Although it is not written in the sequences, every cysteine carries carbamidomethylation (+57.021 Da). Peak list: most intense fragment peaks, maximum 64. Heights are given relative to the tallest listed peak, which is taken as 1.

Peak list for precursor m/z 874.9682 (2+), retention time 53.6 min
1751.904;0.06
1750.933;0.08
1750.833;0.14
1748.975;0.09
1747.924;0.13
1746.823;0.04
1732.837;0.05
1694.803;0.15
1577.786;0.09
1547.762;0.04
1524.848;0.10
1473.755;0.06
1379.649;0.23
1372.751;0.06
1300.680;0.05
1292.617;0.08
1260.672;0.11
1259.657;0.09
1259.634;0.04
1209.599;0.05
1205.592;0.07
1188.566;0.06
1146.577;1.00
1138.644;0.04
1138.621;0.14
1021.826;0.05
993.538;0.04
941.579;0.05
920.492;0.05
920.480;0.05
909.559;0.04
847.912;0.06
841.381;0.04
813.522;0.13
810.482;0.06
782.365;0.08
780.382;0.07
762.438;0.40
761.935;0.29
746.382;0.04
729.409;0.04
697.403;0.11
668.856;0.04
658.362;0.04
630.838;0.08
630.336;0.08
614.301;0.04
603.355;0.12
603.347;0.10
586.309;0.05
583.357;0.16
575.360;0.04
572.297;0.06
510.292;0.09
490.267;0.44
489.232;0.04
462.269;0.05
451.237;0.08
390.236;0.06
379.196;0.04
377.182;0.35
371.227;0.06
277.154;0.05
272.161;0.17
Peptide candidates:
- NVYILPEGGINVDFAK - 90%
Intensity explained: 34% | Protein match: PorV/PorQ family protein (D1631_04900, A0A3M7LFF3) | Residues: 249-264 | Taxon: Chryseobacterium nematophagum | Precursor neutral mass: 1747.922 Da
Explained peaks:
377.18 b3
390.24 YIL internal
462.27 a4
490.27 b4
603.35 b5
630.34 y12++
630.84 y12++ M+1
920.48 y9
1146.58 y11
1259.66 y12
1372.75 y13

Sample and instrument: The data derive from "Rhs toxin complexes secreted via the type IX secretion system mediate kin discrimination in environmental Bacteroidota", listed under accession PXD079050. The biological source of the sample is Chryseobacterium nematophagum. Conditions of this sample: material: culture supernatant (secreted proteins); time: overnight culture; extract: TCA precipitation. The protease here was trypsin. Measured on timsTOF HT.